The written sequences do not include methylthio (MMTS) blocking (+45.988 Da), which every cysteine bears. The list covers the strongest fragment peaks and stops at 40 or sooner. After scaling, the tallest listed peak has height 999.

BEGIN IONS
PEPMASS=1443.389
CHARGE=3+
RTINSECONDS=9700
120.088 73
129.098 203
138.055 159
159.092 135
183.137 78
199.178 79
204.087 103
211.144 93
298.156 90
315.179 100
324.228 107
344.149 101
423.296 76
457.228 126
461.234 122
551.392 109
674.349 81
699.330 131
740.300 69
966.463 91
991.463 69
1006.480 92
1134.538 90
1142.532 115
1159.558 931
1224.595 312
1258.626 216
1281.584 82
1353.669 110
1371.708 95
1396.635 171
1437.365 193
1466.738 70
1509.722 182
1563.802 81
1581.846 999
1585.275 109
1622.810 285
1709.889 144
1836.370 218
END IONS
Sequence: ILDDLSPHDQFDLISFSSEATTWKPLLVPASTENVNEAK, fairly high
Formula: C194H299N47O65
Intensity explained: 65%
Cleavages seen: 13 of 38
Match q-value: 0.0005
Protein match: Inter-alpha-trypsin inhibitor heavy chain H4 (ITIH4, Q3T052)
Precursor neutral mass: 4327.145 Da
Order not shown by the fragments: I1-D4, L5-D9, F11-D12, S15-K24, P25-L26, P29-A30, S31-E33, N34-V35, N36-K39
Marked peaks:
- 159.092: imm(W)
- 199.178: a2+
- 211.144: internal-PL
- 315.179: internal-WK
- 324.228: internal-PLL
- 423.296: internal-PLLV
- 457.228: b4+
- 461.234: y4+
- 674.349: y6+
- 740.300: internal-PHDQFD
- 991.463: y9+
- 1006.480: b9+
- 1134.538: b10+
- 1142.532: y11-NH3+
- 1159.558: y11+
- 1258.626: y12+
- 1353.669: y25++
- 1371.708: y13+
- 1396.635: b12+
- 1509.722: b13+
- 1581.846: y15+
- 1622.810: b14+

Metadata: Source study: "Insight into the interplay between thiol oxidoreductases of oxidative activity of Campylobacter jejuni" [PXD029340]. Species: Campylobacter jejuni subsp. jejuni 81116. The study characterises the oxidative Dsb disulfide-bond system of Campylobacter jejuni, combining structural and biochemical work on two monomeric DsbA proteins. Comparative proteomics of periplasmic extracts compared wild-type cells with a double mutant lacking DsbA1 and C8J_1298, with three biological replicates each, to identify Dsb substrates. Sample details: strain: 81116; genome: CP000814; material: cells; extract: periplasmic proteins (osmotic shock, TCA precipitation); medium: BHI with 5% fetal bovine serum; time: 16-18 h; setting: microaerobic, 37 °C. Enzyme: trypsin. The measurements were made on Q Exactive.